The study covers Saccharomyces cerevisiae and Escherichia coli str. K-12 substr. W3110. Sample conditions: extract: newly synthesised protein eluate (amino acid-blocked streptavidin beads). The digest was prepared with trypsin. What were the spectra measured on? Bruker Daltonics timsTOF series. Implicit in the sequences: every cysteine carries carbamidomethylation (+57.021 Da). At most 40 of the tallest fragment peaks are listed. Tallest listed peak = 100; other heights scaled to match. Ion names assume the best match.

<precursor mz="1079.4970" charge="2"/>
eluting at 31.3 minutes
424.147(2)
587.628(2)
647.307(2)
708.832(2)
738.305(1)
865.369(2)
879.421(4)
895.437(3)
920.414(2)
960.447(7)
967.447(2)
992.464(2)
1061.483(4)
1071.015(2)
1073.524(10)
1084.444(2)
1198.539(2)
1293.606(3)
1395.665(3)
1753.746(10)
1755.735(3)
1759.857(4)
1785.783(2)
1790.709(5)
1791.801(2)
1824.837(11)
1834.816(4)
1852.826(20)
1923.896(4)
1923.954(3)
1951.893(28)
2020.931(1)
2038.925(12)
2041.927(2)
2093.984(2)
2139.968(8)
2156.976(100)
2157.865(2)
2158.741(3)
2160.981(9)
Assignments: 865.369 is y8 | 1198.539 is y11 | 960.447 is b10 | 1073.524 is b11 | 1293.606 is b13 | 647.307 is b13(2+) | 1753.746 is b17 | 1852.826 is b18 | 1951.893 is b19 | 2038.925 is b20 | 1834.816 is b18-H2O | 967.447 is b19-H2O(2+) | 2020.931 is b20-H2O | 1923.896 is a19
Best match: AAAEGEM(ox)KGVLGYTEDDVVST
Confidence: 90%
Formula: C90H144N22O37S
Bonds covered: 7 of 20
Termini: one end was not made by the enzyme